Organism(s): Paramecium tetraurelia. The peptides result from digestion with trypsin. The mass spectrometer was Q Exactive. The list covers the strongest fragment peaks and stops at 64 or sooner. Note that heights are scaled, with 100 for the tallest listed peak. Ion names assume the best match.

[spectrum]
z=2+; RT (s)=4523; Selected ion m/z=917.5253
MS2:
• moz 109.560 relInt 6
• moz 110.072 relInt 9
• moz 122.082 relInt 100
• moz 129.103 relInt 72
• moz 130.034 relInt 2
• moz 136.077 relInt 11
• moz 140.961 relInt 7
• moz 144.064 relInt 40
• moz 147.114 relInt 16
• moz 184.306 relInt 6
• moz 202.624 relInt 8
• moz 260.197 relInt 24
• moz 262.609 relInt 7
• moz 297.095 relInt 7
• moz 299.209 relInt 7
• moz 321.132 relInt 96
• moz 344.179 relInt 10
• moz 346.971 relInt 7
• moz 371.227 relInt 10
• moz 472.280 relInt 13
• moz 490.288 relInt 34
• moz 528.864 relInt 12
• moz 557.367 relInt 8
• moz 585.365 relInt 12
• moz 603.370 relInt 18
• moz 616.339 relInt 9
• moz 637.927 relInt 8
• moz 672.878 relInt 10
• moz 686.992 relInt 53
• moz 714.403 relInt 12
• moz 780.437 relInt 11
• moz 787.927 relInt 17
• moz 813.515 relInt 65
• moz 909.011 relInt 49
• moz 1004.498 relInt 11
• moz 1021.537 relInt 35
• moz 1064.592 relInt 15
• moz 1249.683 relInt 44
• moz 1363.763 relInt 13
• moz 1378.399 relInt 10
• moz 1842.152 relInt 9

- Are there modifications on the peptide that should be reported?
  None to report.

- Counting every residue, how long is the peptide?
  It has 16 residues.

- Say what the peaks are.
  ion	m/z
Imm-H	110.072
y(1)-H2O	129.103
y(1)	147.114
y(2)	260.197
internal TLE	344.179
y(3)-H2O	371.227
b(4)	472.280
y(4)	490.288
a(5)	557.367
b(5)	585.365
y(5)	603.370
b(11)++	616.339
b(12)++	672.878
b(13)-H2O++	714.403
b(14)++	787.927
y(7)	813.515
precursor-NH3++	909.011
b(9)-NH3	1004.498
b(9)	1021.537
y(9)	1064.592
y(11)	1249.683

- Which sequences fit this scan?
  KTLEINANHPILTELK
ID confidence: 99%
Not ruled out: none

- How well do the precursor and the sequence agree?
  The theoretical value, m/z 917.5253, yields a relative error of 0.0 ppm.

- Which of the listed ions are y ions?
  y1, y2, y4, y5, y7, y9 and y11.